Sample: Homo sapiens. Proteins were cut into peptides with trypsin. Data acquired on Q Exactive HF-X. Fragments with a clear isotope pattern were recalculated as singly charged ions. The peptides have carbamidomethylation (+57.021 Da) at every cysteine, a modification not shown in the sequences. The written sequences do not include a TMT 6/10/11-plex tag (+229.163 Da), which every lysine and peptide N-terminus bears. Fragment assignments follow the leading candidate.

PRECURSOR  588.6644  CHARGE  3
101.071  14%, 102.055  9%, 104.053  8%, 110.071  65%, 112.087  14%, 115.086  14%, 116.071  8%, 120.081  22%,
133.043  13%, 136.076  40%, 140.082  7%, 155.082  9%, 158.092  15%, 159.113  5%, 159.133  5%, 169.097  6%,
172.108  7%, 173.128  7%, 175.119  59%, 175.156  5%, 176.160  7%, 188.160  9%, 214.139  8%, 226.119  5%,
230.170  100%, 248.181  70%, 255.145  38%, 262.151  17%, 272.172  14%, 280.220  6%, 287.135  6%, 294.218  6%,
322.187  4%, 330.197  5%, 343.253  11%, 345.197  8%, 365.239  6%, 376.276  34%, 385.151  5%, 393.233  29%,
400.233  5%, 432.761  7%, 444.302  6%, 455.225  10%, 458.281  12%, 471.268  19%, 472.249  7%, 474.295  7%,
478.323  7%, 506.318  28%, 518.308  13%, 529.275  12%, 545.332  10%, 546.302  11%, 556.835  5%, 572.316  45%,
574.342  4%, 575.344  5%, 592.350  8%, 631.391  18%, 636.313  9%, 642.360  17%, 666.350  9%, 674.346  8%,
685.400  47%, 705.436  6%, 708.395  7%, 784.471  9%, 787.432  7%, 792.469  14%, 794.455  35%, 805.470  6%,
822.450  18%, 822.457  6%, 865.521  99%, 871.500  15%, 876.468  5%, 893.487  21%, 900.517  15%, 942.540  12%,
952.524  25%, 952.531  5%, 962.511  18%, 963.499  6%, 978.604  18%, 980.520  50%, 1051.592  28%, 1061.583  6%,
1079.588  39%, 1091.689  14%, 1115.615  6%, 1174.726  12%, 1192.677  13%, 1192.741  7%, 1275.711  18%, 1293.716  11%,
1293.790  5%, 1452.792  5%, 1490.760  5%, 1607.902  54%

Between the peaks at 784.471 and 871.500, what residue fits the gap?
The distance between the peaks is 87.029, which fits the residue mass of serine (S), 87.032.

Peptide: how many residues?
It contains 13 residues.

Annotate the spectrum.
175.119  y1
272.172  y2
400.233  y3
471.268  y4
572.316  y5
685.400  y6
784.471  y7
871.500  y8
942.540  y9
546.302  b2
330.197  b3 2+
822.450  b4
893.487  b5
980.520  b6
1079.588  b7
1192.677  b8
1293.716  b9
158.092  y1-NH3
255.145  y2-NH3
529.275  b2-NH3
642.360  b3-NH3
876.468  b5-NH3
962.511  b6-H2O
963.499  b6-NH3
1061.583  b7-H2O
1275.711  b9-H2O
518.308  a2
631.391  a3
794.455  a4
952.524  a6
1051.592  a7
101.071  imm(Q)
112.087  imm(R-NH3)
133.043  imm(C(cam))
136.076  imm(Y)
230.170  whole tag

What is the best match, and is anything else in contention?
* RCLYASVLTAQPR, 99%

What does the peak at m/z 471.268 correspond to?
Ion y4 is the peak at m/z 471.268: the last 4 residues (AQPR), charge 1+.